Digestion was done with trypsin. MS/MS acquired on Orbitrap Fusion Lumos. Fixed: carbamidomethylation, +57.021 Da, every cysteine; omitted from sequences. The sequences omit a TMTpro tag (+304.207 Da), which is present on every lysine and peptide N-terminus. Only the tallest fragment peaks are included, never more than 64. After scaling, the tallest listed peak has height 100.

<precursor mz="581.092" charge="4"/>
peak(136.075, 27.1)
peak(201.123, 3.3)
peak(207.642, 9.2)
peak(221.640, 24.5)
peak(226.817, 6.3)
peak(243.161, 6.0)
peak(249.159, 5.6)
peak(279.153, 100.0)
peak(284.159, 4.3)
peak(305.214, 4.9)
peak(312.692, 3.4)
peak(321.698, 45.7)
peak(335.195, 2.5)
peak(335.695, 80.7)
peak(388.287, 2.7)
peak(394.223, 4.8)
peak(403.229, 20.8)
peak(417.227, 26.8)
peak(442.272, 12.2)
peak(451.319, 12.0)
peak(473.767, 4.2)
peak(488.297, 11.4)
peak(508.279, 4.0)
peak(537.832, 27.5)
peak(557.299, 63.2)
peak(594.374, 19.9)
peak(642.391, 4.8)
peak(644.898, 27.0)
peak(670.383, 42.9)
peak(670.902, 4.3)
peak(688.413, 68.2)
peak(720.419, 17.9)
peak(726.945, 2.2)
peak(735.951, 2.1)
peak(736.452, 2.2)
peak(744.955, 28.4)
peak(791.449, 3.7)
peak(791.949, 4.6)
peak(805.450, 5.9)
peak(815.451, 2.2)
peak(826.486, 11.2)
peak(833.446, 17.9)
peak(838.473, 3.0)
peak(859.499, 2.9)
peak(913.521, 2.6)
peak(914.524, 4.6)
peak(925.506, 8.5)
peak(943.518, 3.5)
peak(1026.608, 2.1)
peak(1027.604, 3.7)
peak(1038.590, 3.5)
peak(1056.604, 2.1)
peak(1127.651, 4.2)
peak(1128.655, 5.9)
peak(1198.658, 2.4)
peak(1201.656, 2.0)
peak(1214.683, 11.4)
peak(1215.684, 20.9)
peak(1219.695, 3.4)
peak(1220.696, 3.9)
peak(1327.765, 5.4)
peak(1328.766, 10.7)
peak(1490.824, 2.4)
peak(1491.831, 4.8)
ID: HDLYLSTLVVRPGDK
How sure: 99%
Close rivals: n/a
Chemical formula: C93[13C]14H175N23[15N]4O29
Cleavages seen: 11 of 14
Measured neutral mass: 2320.339 Da
Assigned peaks:
peak(136.075, 27.1) "immonium Y"
peak(201.123, 3.3) "internal LS"
peak(207.642, 9.2) "n/a"
peak(221.640, 24.5) "b(1)++"
peak(226.817, 6.3) "n/a"
peak(243.161, 6.0) "n/a"
peak(249.159, 5.6) "n/a"
peak(279.153, 100.0) "b(2)++"
peak(284.159, 4.3) "n/a"
peak(305.214, 4.9) "cleaved tag"
peak(312.692, 3.4) "n/a"
peak(321.698, 45.7) "n/a"
peak(335.195, 2.5) "n/a"
peak(335.695, 80.7) "b(3)++"
peak(388.287, 2.7) "n/a"
peak(394.223, 4.8) "n/a"
peak(403.229, 20.8) "n/a"
peak(417.227, 26.8) "b(4)++"
peak(442.272, 12.2) "b(1)+"
peak(451.319, 12.0) "y(1)+"
peak(473.767, 4.2) "b(5)++"
peak(488.297, 11.4) "y(6)++"
peak(508.279, 4.0) "b(6)-H2O++"
peak(537.832, 27.5) "y(7)++"
peak(557.299, 63.2) "b(2)+"
peak(594.374, 19.9) "y(8)++"
peak(642.391, 4.8) "a(3)+"
peak(644.898, 27.0) "y(9)++"
peak(670.383, 42.9) "b(3)+"
peak(670.902, 4.3) "n/a"
peak(688.413, 68.2) "y(10)++"
peak(720.419, 17.9) "y(4)+"
peak(726.945, 2.2) "n/a"
peak(735.951, 2.1) "y(11)-H2O++"
peak(736.452, 2.2) "y(11)-H2O++ M+1"
peak(744.955, 28.4) "y(11)++"
peak(791.449, 3.7) "n/a"
peak(791.949, 4.6) "n/a"
peak(805.450, 5.9) "a(4)+"
peak(815.451, 2.2) "n/a"
peak(826.486, 11.2) "y(12)++"
peak(833.446, 17.9) "b(4)+"
peak(838.473, 3.0) "n/a"
peak(859.499, 2.9) "y(5)-NH3+"
peak(913.521, 2.6) "n/a"
peak(914.524, 4.6) "n/a"
peak(925.506, 8.5) "n/a"
peak(943.518, 3.5) "n/a"
peak(1026.608, 2.1) "n/a"
peak(1027.604, 3.7) "n/a"
peak(1038.590, 3.5) "n/a"
peak(1056.604, 2.1) "n/a"
peak(1127.651, 4.2) "n/a"
peak(1128.655, 5.9) "n/a"
peak(1198.658, 2.4) "n/a"
peak(1201.656, 2.0) "n/a"
peak(1214.683, 11.4) "n/a"
peak(1215.684, 20.9) "n/a"
peak(1219.695, 3.4) "n/a"
peak(1220.696, 3.9) "n/a"
peak(1327.765, 5.4) "n/a"
peak(1328.766, 10.7) "n/a"
peak(1490.824, 2.4) "n/a"
peak(1491.831, 4.8) "n/a"